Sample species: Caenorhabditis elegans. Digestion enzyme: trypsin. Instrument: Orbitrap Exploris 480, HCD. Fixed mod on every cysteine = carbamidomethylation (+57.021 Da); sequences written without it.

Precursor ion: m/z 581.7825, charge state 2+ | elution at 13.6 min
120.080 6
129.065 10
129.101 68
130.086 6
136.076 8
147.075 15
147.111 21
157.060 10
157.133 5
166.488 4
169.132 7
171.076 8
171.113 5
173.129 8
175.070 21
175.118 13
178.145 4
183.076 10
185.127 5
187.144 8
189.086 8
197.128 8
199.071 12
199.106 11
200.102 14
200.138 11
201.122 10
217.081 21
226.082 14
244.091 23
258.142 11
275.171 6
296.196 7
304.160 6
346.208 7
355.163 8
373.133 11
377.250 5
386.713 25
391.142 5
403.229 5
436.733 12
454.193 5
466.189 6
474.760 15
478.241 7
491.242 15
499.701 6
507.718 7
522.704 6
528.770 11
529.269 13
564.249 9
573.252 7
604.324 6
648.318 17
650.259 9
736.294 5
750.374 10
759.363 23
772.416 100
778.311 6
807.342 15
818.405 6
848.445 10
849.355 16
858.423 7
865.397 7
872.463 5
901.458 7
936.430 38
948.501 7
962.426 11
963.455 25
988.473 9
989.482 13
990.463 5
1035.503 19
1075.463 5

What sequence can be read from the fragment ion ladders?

A precursor at m/z 581.7825 with charge 2+ means a neutral mass of 1161.550 Da.

y ladder from the C-terminus, baseline water + proton = 19.018:
y1 147.111: +128.093 = K
y2 275.171: +128.060 = Q
y4 491.242: +216.071 = a gap (could be D + T, or E + S, in either order)
y5 604.324: +113.082 = L/I
y7 772.416: +168.092 = a gap (could be A + P, in either order)
y8 901.458: +129.042 = E
y9 988.473: +87.015 = S
The whole peptide (MH+) lies 174.08 above the last y ion, matching a gap, not read here

b series, reading in from the N-terminus, initial value a proton (1.007):
b2 175.070: +174.063 = a gap consistent with S + S
b4 391.142: +216.072 = a gap (could be D + T, or E + S, in either order)
b(n) 759.363: +368.221 = a gap, not read here
The last b ion falls 385.18 short of MH+ minus water, which corresponds to a gap, not read here

From b 759.363, y 491.242 and the neutral mass: 87.04 = S
From b 759.363, y 275.171 and the neutral mass: 129.03 = E

Putting the steps together: [gap 174.063]SE[gap 168.092]LSEQK. This is not a full sequence. Leu and Ile weigh the same, so both are written L.

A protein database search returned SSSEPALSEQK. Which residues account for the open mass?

174.063 = SS (calculated 174.064)
168.092 = PA (calculated 168.090)
Calculated mass 1161.551 Da; observed 1161.550 Da.

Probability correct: 99%
Annotation: 129.101 (y1-18); 130.086 (y1-17); 147.075 (a2); 147.111 (y1); 157.060 (b2-18); 175.070 (b2); 244.091 (b3-18); 258.142 (y2-17); 275.171 (y2); 373.133 (b4-18); 386.713 (y7^2); 391.142 (b4); 491.242 (y4); 529.269 (y10-18^2); 604.324 (y5); 759.363 (b8); 772.416 (y7); 901.458 (y8); 988.473 (y9)